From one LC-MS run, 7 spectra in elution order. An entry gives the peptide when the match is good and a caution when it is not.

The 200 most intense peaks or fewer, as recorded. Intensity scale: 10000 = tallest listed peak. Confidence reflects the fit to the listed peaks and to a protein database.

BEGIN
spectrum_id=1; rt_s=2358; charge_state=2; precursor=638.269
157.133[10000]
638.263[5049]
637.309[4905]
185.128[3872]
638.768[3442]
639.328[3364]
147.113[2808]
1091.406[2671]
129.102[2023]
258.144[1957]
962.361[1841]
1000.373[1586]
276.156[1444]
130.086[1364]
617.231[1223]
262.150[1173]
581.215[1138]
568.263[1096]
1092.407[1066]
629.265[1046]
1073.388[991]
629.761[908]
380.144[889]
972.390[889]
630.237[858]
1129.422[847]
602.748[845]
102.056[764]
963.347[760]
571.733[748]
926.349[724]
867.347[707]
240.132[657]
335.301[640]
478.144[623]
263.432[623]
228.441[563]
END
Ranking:
  ALEGDAEYEEK plus a sodium ion in place of a proton (+21.982 Da), site not determined: 0.90
Peak labels: 157.133 is a2 | 638.263 is prec++ | 185.128 is b2 | 638.768 is prec++ isotope | 147.113 is y1 | 1091.406 is y9 | 129.102 is y1-H2O | 258.144 is y2-H2O | 962.361 is y8 | 1000.373 is b9 | 276.156 is y2 | 130.086 is y1-NH3 | 568.263 is y4 | 1092.407 is y9 isotope | 629.265 is prec-H2O++ | 1073.388 is y9-H2O | 629.761 is prec-H2O++ isotope | 972.390 is a9 | 1129.422 is b10 | 602.748 is y10++ | 102.056 is imm(E)

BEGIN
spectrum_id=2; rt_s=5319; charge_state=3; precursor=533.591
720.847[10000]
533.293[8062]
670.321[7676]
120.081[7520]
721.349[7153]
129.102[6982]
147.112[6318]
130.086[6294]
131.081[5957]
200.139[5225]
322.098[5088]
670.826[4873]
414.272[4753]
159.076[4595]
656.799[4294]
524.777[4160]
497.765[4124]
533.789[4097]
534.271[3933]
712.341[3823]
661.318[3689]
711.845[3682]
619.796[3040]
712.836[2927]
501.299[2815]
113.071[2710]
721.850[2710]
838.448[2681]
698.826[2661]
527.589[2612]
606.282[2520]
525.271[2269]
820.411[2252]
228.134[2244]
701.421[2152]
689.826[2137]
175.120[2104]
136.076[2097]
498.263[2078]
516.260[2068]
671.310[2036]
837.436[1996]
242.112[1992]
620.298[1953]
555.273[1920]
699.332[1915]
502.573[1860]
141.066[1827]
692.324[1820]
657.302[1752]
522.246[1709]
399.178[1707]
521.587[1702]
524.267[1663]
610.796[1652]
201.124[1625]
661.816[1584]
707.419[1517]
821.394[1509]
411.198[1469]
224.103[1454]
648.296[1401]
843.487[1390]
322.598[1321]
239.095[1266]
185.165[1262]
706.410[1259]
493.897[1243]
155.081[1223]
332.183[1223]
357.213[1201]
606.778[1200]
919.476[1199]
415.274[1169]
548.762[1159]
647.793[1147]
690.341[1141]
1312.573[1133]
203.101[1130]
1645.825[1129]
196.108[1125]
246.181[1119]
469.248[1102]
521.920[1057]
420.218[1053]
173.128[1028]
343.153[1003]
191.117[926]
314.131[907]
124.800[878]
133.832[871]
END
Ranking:
  GTTTEDIAASISPGLK plus a calcium ion in place of two protons (+37.947 Da), site not determined: 0.90
Peak labels: 720.847 is y14++ | 670.321 is y13++ | 721.349 is y14++ isotope | 129.102 is y1-H2O | 147.112 is y1 | 130.086 is y1-NH3 | 131.081 is a2 | 670.826 is y13++ isotope | 414.272 is y4 | 159.076 is b2 | 712.341 is y14-NH3++ | 661.318 is y13-H2O++ | 711.845 is y14-H2O++ | 619.796 is y12++ | 501.299 is y5 | 721.850 is y14++ 2nd isotope | 527.589 is prec-H2O+++ | 701.421 is y7 | 242.112 is b3-H2O | 620.298 is y12++ isotope | 555.273 is y11++ | 141.066 is b2-H2O | 610.796 is y12-H2O++ | 201.124 is SI internal | 661.816 is y13-H2O++ isotope | 843.487 is y9 | 155.081 is PG internal | 415.274 is y4 isotope | 203.101 is TT internal | 173.128 is SI-CO internal

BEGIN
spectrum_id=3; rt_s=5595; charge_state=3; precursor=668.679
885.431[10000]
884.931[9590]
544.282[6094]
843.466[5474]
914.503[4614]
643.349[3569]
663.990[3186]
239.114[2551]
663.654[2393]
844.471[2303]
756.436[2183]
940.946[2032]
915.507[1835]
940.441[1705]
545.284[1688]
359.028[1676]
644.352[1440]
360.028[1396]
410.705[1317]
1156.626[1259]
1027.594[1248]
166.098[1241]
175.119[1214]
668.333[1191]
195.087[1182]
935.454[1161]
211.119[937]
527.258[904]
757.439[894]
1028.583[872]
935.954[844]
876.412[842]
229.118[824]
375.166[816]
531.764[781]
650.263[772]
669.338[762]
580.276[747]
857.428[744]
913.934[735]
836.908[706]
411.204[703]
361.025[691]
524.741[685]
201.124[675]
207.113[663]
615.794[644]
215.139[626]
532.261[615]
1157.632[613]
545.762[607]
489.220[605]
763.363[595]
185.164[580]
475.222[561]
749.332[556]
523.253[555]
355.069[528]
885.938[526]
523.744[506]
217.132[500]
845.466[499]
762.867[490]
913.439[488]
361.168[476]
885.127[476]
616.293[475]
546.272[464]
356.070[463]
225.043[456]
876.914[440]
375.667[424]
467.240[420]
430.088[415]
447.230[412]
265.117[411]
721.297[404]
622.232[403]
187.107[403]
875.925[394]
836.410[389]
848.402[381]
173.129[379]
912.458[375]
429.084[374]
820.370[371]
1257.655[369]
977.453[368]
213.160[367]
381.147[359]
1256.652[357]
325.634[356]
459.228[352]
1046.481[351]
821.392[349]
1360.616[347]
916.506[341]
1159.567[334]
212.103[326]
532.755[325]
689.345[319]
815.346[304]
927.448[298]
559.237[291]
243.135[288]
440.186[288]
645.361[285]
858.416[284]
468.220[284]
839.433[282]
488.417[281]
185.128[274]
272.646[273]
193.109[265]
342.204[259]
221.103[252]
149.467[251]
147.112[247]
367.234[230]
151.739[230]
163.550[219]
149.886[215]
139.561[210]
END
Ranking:
  M(ox)YNKD(-h2o)VVELASIVPNGTR: 0.80
Peak labels: 544.282 is y5 | 843.466 is y8 | 914.503 is y9 | 643.349 is y6 | 844.471 is y8 isotope | 756.436 is y7 | 915.507 is y9 isotope | 545.284 is y5 isotope | 644.352 is y6 isotope | 1156.626 is y11 | 1027.594 is y10 | 175.119 is y1 | 527.258 is y5-NH3 | 757.439 is y7 isotope | 375.166 is b6++ | 650.263 is b5 | 836.908 is b15++ isotope | 615.794 is b11-H2O++ | 1157.632 is y11 isotope | 545.762 is b9++ | 489.220 is b8++ | 749.332 is b6 | 913.439 is b8-CH4SO | 616.293 is b11-H2O++ isotope | 375.667 is b6++ isotope | 447.230 is y4 | 836.410 is b15++ | 848.402 is b7 | 977.453 is b8 | 325.634 is b5++ | 916.506 is y9 2nd isotope | 645.361 is y6 2nd isotope | 272.646 is y5++ | 342.204 is VEL internal

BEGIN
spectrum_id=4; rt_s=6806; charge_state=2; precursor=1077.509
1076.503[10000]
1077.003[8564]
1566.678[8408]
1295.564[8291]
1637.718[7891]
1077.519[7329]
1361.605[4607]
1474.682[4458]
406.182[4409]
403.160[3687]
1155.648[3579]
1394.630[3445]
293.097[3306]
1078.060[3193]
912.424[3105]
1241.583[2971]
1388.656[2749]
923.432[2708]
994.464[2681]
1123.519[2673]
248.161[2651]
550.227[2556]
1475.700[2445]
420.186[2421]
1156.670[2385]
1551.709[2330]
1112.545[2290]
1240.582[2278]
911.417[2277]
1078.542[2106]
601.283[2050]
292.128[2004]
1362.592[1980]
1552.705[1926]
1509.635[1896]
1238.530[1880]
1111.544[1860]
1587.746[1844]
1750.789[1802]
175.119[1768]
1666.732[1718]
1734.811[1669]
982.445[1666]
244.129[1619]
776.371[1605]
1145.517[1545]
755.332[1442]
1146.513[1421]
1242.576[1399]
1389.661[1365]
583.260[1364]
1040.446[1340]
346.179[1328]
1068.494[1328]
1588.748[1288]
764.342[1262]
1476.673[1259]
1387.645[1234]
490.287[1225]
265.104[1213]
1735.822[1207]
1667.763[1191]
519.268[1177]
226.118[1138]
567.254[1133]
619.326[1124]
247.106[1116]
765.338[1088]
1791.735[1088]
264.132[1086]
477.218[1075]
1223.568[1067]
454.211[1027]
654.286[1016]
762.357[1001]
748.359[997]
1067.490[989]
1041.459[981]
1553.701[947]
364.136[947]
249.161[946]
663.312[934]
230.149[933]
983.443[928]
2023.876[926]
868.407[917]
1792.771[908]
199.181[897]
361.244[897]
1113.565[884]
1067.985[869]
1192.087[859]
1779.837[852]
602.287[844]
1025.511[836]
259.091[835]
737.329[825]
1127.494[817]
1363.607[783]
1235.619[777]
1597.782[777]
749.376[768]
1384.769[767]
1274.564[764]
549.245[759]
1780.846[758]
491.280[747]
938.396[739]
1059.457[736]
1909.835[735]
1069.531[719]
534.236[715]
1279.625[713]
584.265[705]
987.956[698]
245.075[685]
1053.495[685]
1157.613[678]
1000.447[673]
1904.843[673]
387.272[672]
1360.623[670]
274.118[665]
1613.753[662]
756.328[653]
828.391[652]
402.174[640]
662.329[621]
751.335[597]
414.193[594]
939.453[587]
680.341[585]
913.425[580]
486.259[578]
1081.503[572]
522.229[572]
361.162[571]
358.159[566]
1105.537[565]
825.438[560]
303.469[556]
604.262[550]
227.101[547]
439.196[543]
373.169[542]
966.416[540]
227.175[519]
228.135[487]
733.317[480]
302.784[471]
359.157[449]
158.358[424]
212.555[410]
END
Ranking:
  KDELDYFESIYEEEITK with an M+3 precursor: 0.90
Peak labels: 912.424 is b7 isotope | 1241.583 is b10 isotope | 1388.656 is y11 isotope | 248.161 is y2 | 1112.545 is y9 isotope | 1240.582 is b10 | 911.417 is b7 | 601.283 is b5 | 1111.544 is y9 | 244.129 is b2 | 1242.576 is b10 2nd isotope | 1389.661 is y11 2nd isotope | 583.260 is b5-H2O | 1040.446 is b8 | 1068.494 is prec-NH3++ 2nd isotope | 764.342 is b6 | 1387.645 is y11 | 490.287 is y4 | 226.118 is b2-H2O | 619.326 is y5 | 1223.568 is b10-NH3 | 748.359 is y6 | 1067.490 is prec-NH3++ | 230.149 is y2-H2O | 361.244 is y3 | 1067.985 is prec-NH3++ isotope | 602.287 is b5 isotope | 1127.494 is b9 | 584.265 is b5-H2O isotope | 913.425 is b7 2nd isotope | 486.259 is b4 | 227.101 is b2-NH3 | 373.169 is b3

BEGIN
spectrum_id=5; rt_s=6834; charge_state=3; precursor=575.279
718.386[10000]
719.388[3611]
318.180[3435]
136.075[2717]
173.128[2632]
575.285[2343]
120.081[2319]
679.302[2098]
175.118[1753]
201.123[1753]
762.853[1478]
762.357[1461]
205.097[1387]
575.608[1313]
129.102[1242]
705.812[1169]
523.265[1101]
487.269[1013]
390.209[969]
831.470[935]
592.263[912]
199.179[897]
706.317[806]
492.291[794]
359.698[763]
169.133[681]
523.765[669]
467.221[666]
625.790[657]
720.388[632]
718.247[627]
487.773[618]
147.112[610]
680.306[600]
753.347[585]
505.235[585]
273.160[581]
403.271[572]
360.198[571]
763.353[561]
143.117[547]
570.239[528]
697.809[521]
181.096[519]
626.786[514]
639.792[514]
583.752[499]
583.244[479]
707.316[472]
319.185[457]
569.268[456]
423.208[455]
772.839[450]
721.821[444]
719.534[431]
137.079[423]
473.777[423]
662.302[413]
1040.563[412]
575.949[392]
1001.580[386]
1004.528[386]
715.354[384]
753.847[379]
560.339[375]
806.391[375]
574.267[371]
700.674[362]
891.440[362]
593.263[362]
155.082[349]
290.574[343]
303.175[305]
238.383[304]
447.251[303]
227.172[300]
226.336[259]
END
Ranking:
  SLLSAIPLPDPDYER plus a calcium ion in place of two protons (+37.947 Da), site not determined: 0.90
Peak labels: 136.075 is imm(Y) | 173.128 is a2 | 679.302 is y5 | 175.118 is y1 | 201.123 is b2 | 762.853 is y13++ isotope | 762.357 is y13++ | 705.812 is y12++ | 706.317 is y12++ isotope | 467.221 is y3 | 680.306 is y5 isotope | 753.347 is y13-H2O++ | 763.353 is y13++ 2nd isotope | 570.239 is y9++ | 569.268 is prec-H2O+++ | 137.079 is imm(Y) isotope | 662.302 is y11++ | 753.847 is y13-H2O++ isotope

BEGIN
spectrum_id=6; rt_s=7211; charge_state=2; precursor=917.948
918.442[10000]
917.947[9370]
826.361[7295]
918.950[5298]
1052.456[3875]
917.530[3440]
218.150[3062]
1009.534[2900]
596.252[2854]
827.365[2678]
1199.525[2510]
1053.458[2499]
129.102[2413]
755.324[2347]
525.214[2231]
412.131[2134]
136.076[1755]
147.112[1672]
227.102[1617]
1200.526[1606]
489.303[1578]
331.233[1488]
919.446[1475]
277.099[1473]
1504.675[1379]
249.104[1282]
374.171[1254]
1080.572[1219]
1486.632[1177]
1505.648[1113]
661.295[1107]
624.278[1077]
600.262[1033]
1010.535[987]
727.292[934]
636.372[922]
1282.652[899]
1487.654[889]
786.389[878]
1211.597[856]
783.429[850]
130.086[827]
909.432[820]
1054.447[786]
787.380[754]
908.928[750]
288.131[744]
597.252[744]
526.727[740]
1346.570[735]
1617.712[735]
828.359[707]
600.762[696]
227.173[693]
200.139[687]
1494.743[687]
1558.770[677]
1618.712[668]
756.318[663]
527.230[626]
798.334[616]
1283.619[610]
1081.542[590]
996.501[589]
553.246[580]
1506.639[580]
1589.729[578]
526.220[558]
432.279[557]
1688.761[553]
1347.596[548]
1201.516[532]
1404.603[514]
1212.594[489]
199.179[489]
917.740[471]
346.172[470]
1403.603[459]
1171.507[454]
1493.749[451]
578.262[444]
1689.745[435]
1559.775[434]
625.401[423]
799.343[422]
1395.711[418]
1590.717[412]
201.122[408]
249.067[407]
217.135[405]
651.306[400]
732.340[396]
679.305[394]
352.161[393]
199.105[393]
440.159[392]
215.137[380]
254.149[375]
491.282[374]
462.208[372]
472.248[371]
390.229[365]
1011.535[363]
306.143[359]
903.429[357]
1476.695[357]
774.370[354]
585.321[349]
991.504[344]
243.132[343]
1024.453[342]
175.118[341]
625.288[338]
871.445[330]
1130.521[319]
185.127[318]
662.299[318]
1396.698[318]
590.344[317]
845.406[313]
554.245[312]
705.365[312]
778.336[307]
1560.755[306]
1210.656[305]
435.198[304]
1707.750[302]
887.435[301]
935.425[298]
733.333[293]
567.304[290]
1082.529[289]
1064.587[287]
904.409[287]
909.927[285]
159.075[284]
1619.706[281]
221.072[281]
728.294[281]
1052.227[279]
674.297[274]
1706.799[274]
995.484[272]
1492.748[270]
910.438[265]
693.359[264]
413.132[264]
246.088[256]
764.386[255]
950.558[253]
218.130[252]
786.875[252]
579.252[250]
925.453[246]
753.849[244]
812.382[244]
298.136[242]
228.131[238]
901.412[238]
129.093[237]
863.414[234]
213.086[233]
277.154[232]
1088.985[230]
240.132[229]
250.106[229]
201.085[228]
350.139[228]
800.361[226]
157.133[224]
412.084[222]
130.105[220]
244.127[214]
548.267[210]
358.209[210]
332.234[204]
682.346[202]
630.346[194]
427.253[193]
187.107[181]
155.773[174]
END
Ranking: none found

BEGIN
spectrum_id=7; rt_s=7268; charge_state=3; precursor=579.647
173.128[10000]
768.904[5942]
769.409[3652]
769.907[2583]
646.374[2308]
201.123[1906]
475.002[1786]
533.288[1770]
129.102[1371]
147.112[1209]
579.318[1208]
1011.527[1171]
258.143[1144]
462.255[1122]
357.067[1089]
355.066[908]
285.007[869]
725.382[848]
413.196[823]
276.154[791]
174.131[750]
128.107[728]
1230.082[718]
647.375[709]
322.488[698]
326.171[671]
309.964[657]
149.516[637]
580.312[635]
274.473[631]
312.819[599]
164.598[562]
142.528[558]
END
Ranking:
  TVSPLDIETIIASVEK with a sodium ion in place of a proton (+21.982 Da) (unlocalised): 0.90
Peak labels: 173.128 is a2 | 768.904 is y14++ | 769.409 is y14++ isotope | 769.907 is y14++ 2nd isotope | 646.374 is y6 | 201.123 is b2 | 533.288 is y5 | 129.102 is y1-H2O | 147.112 is y1 | 1011.527 is y9 | 258.143 is y2-H2O | 462.255 is y4 | 725.382 is y13++ | 276.154 is y2 | 174.131 is a2 isotope | 647.375 is y6 isotope | 326.171 is PLD internal

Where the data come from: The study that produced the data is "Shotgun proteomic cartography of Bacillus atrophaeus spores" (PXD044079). The sample analysed here came from Bacillus atrophaeus ATCC 9372. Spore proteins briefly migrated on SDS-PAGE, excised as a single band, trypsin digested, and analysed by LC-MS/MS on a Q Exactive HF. Recorded for this sample: strain: ATCC 9372; material: spores; extract: SDS-PAGE single band, trypsin digest. The digest was prepared with trypsin. The instrument in this experiment was Q Exactive HF.